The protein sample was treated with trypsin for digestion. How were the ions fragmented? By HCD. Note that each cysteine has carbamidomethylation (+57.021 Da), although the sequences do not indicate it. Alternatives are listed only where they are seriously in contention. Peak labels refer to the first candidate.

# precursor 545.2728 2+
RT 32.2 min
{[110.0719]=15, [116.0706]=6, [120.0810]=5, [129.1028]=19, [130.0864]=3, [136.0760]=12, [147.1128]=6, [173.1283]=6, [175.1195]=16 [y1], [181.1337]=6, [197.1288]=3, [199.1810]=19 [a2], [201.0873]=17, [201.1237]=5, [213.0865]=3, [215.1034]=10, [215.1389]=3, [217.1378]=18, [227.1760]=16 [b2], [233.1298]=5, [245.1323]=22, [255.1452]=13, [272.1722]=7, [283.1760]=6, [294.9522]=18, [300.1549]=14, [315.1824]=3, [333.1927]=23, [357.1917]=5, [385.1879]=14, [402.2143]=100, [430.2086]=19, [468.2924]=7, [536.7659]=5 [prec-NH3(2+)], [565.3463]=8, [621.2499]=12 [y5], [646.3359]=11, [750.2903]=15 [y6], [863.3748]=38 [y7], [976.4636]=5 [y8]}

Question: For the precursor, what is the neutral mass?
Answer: 1088.531 Da = 2 × (m/z − 1.00728).

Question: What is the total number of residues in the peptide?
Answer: Number of residues: 9.

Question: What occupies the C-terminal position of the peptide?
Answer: Arginine (R).

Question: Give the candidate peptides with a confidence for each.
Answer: ILLESDEDR
Confidence: very likely, 90%
Alternative assignments: nothing close

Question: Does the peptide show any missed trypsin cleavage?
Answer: No.